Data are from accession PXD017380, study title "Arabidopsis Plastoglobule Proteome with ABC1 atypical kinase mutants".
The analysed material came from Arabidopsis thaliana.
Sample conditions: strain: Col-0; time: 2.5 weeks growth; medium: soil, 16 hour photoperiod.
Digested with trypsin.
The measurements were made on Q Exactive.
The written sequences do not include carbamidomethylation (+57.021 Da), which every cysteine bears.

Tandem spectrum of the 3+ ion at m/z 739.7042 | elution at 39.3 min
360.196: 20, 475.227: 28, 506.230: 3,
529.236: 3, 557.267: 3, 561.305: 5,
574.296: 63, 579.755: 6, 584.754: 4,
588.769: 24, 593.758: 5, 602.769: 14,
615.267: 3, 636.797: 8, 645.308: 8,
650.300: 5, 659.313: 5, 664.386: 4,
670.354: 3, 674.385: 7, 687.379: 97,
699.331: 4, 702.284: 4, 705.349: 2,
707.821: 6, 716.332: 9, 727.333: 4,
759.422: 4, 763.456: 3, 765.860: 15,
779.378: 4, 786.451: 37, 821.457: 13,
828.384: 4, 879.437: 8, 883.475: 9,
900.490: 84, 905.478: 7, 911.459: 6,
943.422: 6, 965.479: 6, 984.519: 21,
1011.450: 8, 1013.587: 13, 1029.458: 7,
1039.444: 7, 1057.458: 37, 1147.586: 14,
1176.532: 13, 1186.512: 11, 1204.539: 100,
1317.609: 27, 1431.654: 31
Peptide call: SSSLQSHTS[+27.9949]NFLNVLVDANR
Confidence: 0.80
Lower-ranked matches: anything else - 0.20
Neutral mass: 2216.091 Da
Fragment assignments: b11 (1204.539) | y6 (687.379) | y8 (900.490) | y5 (574.296) | y7 (786.451) | b10 (1057.458) | b13 (1431.654) | y4 (475.227) | b12 (1317.609) | y3 (360.196) | b14++ (765.860) | b11++ (602.769) | a11 (1176.532) | y9 (1013.587) | b11-H2O (1186.512) | y8-NH3 (883.475) | b13++ (716.332) | b10-H2O (1039.444) | a10 (1029.458) | b9 (943.422) | b13-NH3++ (707.821) | b12++ (659.313) | b11-H2O++ (593.758) | b12-H2O++ (650.300) | b8 (828.384) | b7 (727.333) | b10++ (529.236) | y5-NH3 (557.267) | y6-NH3 (670.354)